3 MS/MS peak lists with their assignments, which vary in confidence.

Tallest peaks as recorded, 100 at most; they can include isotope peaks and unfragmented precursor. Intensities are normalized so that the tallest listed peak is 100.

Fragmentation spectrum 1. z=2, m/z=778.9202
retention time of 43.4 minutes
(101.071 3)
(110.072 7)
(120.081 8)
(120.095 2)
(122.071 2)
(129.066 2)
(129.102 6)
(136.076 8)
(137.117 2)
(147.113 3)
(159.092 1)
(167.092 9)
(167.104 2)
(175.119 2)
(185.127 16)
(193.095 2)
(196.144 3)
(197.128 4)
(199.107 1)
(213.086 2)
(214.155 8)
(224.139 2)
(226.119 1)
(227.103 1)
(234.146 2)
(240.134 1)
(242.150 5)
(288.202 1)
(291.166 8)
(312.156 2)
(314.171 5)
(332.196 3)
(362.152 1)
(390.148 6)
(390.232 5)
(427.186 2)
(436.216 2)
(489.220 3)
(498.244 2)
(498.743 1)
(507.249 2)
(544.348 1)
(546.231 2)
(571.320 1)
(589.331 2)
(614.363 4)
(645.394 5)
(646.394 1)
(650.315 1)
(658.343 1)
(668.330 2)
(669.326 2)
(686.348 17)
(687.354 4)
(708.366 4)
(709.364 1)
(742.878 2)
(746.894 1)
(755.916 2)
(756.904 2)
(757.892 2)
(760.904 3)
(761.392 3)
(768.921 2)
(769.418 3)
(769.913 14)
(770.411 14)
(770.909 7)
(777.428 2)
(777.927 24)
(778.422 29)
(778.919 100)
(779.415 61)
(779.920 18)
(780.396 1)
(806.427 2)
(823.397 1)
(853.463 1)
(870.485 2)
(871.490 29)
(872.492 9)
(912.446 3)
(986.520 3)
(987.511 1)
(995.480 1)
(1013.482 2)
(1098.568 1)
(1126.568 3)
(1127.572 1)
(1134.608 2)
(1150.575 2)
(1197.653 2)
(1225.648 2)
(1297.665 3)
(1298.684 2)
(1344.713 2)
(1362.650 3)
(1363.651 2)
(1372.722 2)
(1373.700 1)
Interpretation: QIYR(+10.01)DPETLVFR(+10.01)
Match confidence: very strong, 99%
PTMs: a heavy SILAC label on R4 and a heavy SILAC label on R12 | Matched intensity: 65% | Bonds covered: 8 of 11 | Species: Homo sapiens | Neutral mass: 1555.826 Da
Annotated peaks:
185.127	y1
332.196	y2
544.348	y4
645.394	y5
871.490	y7
986.520	y8
658.343	y10(2+)
242.150	b2
571.320	b4
686.348	b5
912.446	b7
1013.482	b8
507.249	b8(2+)
1126.568	b9
1225.648	b10
1372.722	b11
1134.608	y9-H2O
1297.665	y10-H2O
224.139	b2-H2O
668.330	b5-H2O
995.480	b8-H2O
498.244	b8-H2O(2+)
101.071	a1
214.155	a2
1197.653	a10
1344.713	a11
769.913	prec-H2O(2+)
778.919	prec(2+)
199.107	PE-CO internal
213.086	DP internal
227.103	PE internal
120.081	imm F
136.076	imm Y
498.743	b8-H2O(2+) 13C
646.394	y5 13C
687.354	b5 13C
770.411	prec-H2O(2+) 13C
770.909	prec-H2O(2+) 13C2
779.415	prec(2+) 13C
779.920	prec(2+) 13C2
872.492	y7 13C
1127.572	b9 13C

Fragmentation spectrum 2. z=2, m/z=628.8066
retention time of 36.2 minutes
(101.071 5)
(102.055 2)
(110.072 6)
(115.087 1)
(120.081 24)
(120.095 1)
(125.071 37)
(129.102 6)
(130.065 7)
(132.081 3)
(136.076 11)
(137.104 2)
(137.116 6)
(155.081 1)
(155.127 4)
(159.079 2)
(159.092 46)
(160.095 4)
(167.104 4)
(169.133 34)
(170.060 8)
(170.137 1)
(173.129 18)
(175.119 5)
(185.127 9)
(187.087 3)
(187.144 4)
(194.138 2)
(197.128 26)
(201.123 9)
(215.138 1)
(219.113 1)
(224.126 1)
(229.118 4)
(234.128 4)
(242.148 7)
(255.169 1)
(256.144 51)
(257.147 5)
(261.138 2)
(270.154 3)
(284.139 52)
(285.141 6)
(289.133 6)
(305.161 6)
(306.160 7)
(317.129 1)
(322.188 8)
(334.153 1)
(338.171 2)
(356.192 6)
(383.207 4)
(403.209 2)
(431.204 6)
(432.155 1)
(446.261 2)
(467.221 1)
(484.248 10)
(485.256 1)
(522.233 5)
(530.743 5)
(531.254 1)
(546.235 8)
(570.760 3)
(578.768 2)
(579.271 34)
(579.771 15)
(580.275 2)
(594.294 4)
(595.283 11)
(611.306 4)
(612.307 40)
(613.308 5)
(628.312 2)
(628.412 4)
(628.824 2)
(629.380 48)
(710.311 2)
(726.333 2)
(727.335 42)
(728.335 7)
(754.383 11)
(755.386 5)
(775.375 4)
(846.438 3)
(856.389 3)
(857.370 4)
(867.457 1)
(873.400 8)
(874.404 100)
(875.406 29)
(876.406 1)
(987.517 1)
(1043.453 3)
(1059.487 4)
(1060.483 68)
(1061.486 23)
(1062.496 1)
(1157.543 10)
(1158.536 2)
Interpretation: VPWFDQQNGR(+10.01)
Match confidence: very strong, 99%
PTMs: a heavy SILAC label on R10 | Matched intensity: 71% | Bonds covered: 9 of 9 | Species: Homo sapiens | Neutral mass: 1255.599 Da
Annotated peaks:
185.127	y1
242.148	y2
356.192	y3
484.248	y4
612.307	y5
727.335	y6
874.404	y7
1060.483	y8
530.743	y8(2+)
1157.543	y9
579.271	y9(2+)
197.128	b2
383.207	b3
467.221	y4-NH3
595.283	y5-NH3
710.311	y6-NH3
856.389	y7-H2O
857.370	y7-NH3
1043.453	y8-NH3
522.233	y8-NH3(2+)
570.760	y9-NH3(2+)
169.133	a2
256.144	PW-CO internal
284.139	PW internal
306.160	WF-CO internal
334.153	WF internal
431.204	PWF internal
546.235	PWFD internal
101.071	imm Q
120.081	imm F
159.092	imm W
160.095	imm W 13C
170.137	a2 13C
257.147	PW-CO internal 13C
285.141	PW internal 13C
485.256	y4 13C
579.771	y9(2+) 13C
580.275	y9(2+) 13C2
613.308	y5 13C
728.335	y6 13C
875.406	y7 13C
876.406	y7 13C2
1061.486	y8 13C
1062.496	y8 13C2

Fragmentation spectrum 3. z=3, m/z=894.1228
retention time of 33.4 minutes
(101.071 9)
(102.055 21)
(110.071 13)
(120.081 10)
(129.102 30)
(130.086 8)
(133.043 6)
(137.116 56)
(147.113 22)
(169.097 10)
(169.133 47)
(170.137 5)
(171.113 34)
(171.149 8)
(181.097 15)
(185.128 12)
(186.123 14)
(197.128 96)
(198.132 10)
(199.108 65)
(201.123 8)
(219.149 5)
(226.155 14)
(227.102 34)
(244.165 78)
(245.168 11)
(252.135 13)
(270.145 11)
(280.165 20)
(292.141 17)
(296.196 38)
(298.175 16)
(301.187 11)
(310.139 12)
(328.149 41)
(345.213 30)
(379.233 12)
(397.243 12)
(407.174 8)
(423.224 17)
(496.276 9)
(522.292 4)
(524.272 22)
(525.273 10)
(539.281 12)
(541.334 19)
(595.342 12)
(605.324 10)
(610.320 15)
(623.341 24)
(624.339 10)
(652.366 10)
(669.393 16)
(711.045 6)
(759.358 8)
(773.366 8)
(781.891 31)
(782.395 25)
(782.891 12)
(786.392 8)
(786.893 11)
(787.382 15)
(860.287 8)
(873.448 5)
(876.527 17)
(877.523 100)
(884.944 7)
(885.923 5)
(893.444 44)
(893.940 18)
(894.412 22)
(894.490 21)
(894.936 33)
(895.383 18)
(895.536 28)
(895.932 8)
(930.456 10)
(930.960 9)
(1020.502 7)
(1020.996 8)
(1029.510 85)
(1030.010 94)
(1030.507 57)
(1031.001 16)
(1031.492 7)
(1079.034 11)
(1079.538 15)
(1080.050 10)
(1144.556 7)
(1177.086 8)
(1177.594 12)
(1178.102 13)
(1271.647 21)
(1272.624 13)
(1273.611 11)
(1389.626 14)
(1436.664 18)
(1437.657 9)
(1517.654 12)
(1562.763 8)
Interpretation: unassigned
Neutral mass: 2679.347 Da

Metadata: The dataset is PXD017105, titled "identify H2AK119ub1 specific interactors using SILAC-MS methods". This one is from Homo sapiens. Sample details: strain: HEK293T; material: nuclear extract pull-down; extract: mononucleosome pull-down, in-gel digest; bait: H2AK119ub1 mononucleosome and unmodified H2A mononucleosome mixed. Protease used: trypsin. Fragmentation by HCD; spectra measured on Q Exactive.